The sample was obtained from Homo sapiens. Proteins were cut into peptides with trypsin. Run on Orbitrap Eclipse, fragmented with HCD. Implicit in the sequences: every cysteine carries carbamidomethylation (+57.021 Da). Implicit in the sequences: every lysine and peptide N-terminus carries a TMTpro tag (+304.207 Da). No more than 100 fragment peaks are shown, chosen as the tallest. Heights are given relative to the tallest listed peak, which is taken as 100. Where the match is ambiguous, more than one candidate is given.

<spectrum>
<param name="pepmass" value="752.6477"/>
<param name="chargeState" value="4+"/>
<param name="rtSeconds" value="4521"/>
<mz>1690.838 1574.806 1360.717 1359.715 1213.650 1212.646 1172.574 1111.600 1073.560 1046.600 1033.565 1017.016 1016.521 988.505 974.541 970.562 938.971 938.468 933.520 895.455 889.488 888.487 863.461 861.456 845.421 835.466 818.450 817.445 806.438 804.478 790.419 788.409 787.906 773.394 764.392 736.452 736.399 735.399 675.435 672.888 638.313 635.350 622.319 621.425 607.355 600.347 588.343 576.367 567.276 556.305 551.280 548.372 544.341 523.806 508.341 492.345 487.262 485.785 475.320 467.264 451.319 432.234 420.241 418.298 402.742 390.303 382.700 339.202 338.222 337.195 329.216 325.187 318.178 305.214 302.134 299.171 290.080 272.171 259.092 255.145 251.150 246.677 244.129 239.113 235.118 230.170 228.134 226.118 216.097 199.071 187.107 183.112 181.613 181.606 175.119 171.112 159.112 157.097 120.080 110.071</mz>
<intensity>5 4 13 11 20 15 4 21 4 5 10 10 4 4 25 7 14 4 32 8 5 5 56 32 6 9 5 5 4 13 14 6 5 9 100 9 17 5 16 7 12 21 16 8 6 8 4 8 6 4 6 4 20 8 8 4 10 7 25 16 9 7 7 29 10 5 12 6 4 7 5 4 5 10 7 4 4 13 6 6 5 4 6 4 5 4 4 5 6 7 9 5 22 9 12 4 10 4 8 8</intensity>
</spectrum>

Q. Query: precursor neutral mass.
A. 3006.562 Da, the result of (m/z minus 1.00728) times 4.

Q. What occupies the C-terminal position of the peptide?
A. Arginine, symbol R.

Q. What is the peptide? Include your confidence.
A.
- LGCEVLGVSVDSQFTHLAW(kyn)INTPR (0.90)

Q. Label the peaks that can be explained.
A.
764.392: b4
863.461: b5
861.456: y7
418.298: b1
974.541: y8
475.320: b2
1111.600: y9
635.350: b3
1213.650: y10 iso1
736.399: a4
1212.646: y10
790.419: y6
272.171: y2
1360.717: y11 iso1
175.119: y1
1359.715: y11
159.112: int VS-CO
1033.565: b7
487.262: y4
305.214: whole tag
187.107: int VS
835.466: a5
773.394: y6-NH3
600.347: y5
120.080: imm. F
110.071: imm. H
302.134: int SVD
244.129: int GVS
255.145: y2-NH3
845.421: y14++
788.409: y13++ iso1
607.355: a3
216.097: int SQ
251.150: int HL
390.303: a1
226.118: int GVS-H2O
787.906: y13++
171.112: int LG
228.134: int IN
938.468: y16++
290.080: int CE
157.097: int GV
239.113: int TH
556.305: y9++
1574.806: y13
1016.521: y18++

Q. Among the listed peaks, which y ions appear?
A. y1, y2, y4, y5, y6, y7, y8, y9, y10, y11, y13, y14, y16 and y18.

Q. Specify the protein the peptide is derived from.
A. Peroxiredoxin-2 (PRDX2, P32119), residues 68 to 91.

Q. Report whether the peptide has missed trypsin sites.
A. Zero.

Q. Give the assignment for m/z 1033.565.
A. The peak at m/z 1033.565 belongs to b7, i.e. the first 7 residues (LGCEVLG), charge 1+.